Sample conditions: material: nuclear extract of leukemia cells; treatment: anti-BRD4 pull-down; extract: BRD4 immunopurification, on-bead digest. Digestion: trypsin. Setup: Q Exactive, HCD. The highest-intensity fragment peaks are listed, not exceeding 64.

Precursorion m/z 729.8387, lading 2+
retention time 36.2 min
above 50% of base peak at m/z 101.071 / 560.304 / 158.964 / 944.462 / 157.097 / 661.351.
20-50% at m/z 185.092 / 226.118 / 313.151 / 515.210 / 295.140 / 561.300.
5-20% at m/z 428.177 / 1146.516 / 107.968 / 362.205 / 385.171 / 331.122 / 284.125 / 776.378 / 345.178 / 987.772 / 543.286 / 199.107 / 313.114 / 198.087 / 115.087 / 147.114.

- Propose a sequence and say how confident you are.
  1. SPQSDPADTPTNTK	very high

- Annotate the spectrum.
  y1 +K (147.114) | y3 +NT (362.205) | y5 +PT (560.304) | y6 +T (661.351) | y7 +D (776.378) | y9 +PA (944.462) | y11 +SD (1146.516) | b2 +SP (185.092) | b3 +Q (313.151) | b5 +SD (515.210) | y3-NH3 (345.178) | b3-H2O (295.140) | a2 (157.097) | internal-TP (199.107) | internal-PQ (226.118) | internal-DPA (284.125) | internal-QSD-H2O (313.114) | internal-QSD (331.122) | internal-PADT (385.171) | internal-PQSD (428.177) | imm. Q (101.071)

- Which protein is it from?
  Proliferation marker protein Ki-67 (MKI67, P46013), residues 1861 to 1874.